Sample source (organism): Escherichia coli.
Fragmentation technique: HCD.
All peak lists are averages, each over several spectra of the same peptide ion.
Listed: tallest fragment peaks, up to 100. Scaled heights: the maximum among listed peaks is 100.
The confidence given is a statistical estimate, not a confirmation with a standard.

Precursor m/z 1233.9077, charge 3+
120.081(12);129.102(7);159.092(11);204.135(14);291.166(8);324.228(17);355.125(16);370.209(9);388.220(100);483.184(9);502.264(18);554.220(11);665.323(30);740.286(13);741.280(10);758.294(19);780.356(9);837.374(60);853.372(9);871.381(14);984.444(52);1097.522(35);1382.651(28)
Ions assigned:
388.220: y4+
837.374: y8+
1097.522: y10+
665.323: y6+
1382.651: y13+
758.294: b7+
502.264: y5+
355.125: b3-H2O+
204.135: y2+
871.381: b8+
740.286: b7-H2O+
120.081: Imm-F
554.220: b5-H2O+
159.092: Imm-W
741.280: b7-NH3+
483.184: b4-H2O+
853.372: b8-H2O+
780.356: y7+
370.209: y4-H2O+
291.166: y3+
129.102: y1-H2O+
Top candidate: EDQQADAILETWFAGTEGGNAIADVLFGDYNPSGK (prob. 90%)
Formula: C163H239N41O58 | Calculated monoisotopic mass: 3698.7013 Da | Matched intensity: 87% | Species: Escherichia coli | Residues whose order the peaks leave open: E1-A7, L9-I22, A23-V25, L26-F27, G34-K35